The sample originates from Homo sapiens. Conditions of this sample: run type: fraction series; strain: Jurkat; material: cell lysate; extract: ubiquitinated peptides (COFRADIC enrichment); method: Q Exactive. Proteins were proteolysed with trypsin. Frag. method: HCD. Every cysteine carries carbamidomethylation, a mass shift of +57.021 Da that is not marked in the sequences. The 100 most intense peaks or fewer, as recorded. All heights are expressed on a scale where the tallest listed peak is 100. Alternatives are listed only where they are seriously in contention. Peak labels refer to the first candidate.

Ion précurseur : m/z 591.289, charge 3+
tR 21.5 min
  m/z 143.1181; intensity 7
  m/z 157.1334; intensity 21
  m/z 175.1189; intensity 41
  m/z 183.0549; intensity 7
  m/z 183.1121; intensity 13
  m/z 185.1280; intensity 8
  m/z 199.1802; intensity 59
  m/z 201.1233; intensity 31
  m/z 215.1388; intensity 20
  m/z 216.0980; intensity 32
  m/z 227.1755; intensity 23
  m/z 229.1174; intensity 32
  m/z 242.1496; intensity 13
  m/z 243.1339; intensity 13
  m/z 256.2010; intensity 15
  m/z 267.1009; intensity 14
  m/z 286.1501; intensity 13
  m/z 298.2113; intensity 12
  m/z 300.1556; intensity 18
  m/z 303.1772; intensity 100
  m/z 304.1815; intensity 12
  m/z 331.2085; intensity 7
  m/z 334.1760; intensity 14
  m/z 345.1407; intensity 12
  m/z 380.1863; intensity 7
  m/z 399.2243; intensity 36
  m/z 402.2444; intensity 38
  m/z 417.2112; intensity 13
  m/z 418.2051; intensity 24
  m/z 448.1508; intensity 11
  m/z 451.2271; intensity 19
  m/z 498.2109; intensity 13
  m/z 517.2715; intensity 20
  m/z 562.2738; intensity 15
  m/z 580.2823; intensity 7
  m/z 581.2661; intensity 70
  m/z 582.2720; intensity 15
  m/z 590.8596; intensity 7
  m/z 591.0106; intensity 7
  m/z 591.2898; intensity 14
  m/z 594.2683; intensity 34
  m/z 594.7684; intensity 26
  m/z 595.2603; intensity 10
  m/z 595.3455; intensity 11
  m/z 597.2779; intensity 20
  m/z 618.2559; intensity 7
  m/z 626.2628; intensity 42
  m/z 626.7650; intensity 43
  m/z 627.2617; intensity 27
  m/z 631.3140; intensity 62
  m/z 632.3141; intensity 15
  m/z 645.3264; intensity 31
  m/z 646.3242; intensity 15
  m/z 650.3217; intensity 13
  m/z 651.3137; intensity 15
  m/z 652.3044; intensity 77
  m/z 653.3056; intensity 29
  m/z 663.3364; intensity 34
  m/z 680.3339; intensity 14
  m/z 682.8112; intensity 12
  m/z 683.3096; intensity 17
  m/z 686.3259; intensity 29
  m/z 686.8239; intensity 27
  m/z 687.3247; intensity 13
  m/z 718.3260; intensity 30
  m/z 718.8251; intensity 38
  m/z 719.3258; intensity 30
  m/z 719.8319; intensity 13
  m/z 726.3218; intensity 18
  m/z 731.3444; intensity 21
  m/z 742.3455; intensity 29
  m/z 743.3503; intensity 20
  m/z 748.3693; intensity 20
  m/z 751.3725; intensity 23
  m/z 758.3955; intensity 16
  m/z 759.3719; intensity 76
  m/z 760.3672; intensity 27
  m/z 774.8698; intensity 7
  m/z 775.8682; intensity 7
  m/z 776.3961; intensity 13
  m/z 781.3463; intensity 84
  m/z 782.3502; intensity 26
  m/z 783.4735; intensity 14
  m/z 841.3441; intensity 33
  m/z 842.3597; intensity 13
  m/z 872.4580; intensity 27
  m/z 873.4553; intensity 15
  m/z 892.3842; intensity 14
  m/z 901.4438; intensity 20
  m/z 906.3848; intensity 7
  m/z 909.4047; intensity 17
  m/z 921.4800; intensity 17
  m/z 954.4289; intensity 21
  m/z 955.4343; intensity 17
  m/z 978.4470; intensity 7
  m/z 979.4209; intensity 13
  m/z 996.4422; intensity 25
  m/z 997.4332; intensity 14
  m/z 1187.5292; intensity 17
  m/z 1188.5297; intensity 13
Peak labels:
ion	m/z
y1	175.1189
y2	303.1772
y3	418.2051
y4	581.2661
y5	652.3044
y6	781.3463
y7	909.4047
y8	996.4422
y12²⁺	751.3725
b3	399.2243
b5	663.3364
y2-NH3	286.1501
y7-NH3	892.3842
y8-NH3	979.4209
y10-NH3²⁺	597.2779
b5-H2O	645.3264
a2	243.1339
parent³⁺	591.2898
int(SQE)	345.1407
y2 iso1	304.1815
y4 iso1	582.2720
b5-H2O iso1	646.3242
y5 iso1	653.3056
y6 iso1	782.3502
Proposed sequence: (+42.01)-VEKYTISQEAYDQR [very high, 99%]
Formula: C77H118N20O28
Intensity explained: 33%
Bond coverage: 11 of 13
Protein: Tubulin-folding cofactor B (TBCB, Q99426)
Taxon: Homo sapiens
Order taken from the database: V1-E2, Y4-T5